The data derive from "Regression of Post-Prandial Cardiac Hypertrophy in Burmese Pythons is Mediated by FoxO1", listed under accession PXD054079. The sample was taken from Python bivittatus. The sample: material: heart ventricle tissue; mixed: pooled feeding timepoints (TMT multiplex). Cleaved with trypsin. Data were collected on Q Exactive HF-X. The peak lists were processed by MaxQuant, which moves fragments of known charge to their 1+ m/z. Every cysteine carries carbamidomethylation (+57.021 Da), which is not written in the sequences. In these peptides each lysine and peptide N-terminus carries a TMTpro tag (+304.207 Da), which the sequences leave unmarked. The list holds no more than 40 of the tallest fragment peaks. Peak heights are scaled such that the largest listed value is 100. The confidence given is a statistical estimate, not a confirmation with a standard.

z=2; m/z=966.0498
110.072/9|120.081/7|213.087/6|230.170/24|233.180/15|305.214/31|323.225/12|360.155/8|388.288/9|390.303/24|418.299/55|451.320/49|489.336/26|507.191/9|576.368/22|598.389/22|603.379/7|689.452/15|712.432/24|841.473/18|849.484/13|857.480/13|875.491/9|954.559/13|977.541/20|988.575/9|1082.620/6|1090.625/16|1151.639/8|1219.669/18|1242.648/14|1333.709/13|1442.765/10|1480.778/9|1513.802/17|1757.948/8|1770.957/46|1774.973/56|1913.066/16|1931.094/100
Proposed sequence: IASLCQLENFK
Confidence: 0.99
Modified residues: only the fixed ones
Mass error: +0.4 ppm
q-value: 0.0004
From protein: Tumor protein p63-regulated gene 1-like protein (TPRG1L, A0A9F2QXY9)
Position in protein: 178-188
Ions assigned: 451.320 (y_1); 598.389 (y_2); 712.432 (y_3); 841.473 (y_4); 954.559 (y_5); 1082.620 (y_6); 1242.648 (y_7); 1442.765 (y_9); 1513.802 (y_10); 418.299 (b_1); 489.336 (b_2); 576.368 (b_3); 689.452 (b_4); 849.484 (b_5); 977.541 (b_6); 1090.625 (b_7); 1219.669 (b_8); 1333.709 (b_9); 1480.778 (b_10); 390.303 (a_1); 1931.094 (precursor); 120.081 (F immonium); 305.214 (intact tag)